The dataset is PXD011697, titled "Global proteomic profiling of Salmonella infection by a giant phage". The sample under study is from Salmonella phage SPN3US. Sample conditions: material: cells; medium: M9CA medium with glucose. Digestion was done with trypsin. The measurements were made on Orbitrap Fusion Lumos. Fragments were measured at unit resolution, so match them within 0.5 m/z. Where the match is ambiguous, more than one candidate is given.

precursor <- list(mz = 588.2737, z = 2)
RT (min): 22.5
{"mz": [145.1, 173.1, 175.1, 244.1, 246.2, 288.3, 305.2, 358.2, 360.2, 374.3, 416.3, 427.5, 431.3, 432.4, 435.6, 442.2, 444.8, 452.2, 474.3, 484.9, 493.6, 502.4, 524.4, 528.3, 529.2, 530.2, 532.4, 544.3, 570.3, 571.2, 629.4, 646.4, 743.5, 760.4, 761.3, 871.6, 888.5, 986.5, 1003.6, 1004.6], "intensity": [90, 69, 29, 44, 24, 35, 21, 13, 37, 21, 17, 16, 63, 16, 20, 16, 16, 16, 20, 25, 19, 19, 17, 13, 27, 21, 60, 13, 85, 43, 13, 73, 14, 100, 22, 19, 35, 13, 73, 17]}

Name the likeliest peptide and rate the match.
TADQNNTANAR
Match probability: 0.99
Alternative assignments: none found

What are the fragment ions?
145.1: a(2), 173.1: b(2), 175.1: y(1), 246.2: y(2), 288.3: b(3), 360.2: y(3), 416.3: b(4), 431.3: y(4), 432.4: y(4) M+1, 444.8: y(8)++, 502.4: y(9)++, 532.4: y(5), 629.4: y(6)-NH3, 646.4: y(6), 743.5: y(7)-NH3, 760.4: y(7), 761.3: y(7) M+1, 888.5: y(8), 986.5: y(9)-NH3, 1003.6: y(9), 1004.6: y(9) M+1

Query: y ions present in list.
y1, y2, y3, y4, y5, y6, y7, y8 and y9.

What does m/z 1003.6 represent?
The peak at m/z 1003.6 comes from y(9), that is, the last 9 residues (DQNNTANAR), charge 1+.

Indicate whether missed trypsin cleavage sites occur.
Missed cleavages: none.

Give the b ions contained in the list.
b2, b3 and b4.